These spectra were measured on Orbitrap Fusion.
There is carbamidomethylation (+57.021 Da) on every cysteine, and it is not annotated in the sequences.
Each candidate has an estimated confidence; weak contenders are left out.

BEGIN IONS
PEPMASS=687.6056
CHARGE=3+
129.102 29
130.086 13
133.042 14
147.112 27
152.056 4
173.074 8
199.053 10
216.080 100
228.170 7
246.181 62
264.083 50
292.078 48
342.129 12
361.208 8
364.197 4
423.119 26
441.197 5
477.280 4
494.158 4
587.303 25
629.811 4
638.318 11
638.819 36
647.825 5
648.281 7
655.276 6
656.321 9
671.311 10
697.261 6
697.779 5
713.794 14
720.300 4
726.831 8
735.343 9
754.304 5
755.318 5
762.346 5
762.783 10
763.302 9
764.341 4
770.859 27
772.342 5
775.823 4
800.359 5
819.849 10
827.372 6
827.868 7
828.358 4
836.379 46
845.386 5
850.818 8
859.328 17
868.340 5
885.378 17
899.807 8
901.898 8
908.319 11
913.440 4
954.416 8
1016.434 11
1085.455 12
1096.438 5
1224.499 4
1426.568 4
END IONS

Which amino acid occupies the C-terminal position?
It is lysine (K).

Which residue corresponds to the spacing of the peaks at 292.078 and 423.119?
The match is methionine (M): gap 131.041, residue mass 131.040.

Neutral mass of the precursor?
(m/z − 1.00728) × 3 = 2059.795 Da.

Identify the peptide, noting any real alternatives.
1. CMMAQYNRHDS[+79.9663]PEDVK 99%

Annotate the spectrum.
y(2) at 246.18; a(2) at 264.08; b(2) at 292.08; y(14)-H3PO4++ at 836.38; y(1)-H2O at 129.10; y(1) at 147.11; y(13)-H3PO4++ at 770.86; b(3) at 423.12; y(5) at 587.30; y(14)++ at 885.38; b(14)-H3PO4++ at 859.33; a(1) at 133.04; y(1)-NH3 at 130.09; int(PED) at 342.13; b(14)++ at 908.32; y(11)-H3PO4++ at 671.31; y(13)++ at 819.85; y(6)-H3PO4 at 656.32; y(12)-H3PO4++ at 735.34; y(3) at 361.21; y(15)-H3PO4++ at 901.90; b(14)-NH3++ at 899.81; y(2)-H2O at 228.17; y(6) at 754.30; y(6) iso1 at 755.32; int(PEDV) at 441.20; y(11)++ at 720.30; y(12)-NH3++ at 775.82; b(4) at 494.16

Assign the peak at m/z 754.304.
The ion observed at m/z 754.304 is y(6). It represents the last 6 residues (SPEDVK), charge 1+.

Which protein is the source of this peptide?
Stress-induced-phosphoprotein 1 (STIP1, P31948), residues 471 to 486.

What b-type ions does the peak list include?
b2, b3, b4 and b14.

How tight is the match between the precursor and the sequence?
Against the calculated m/z of 687.6057, the error is -0.1 ppm.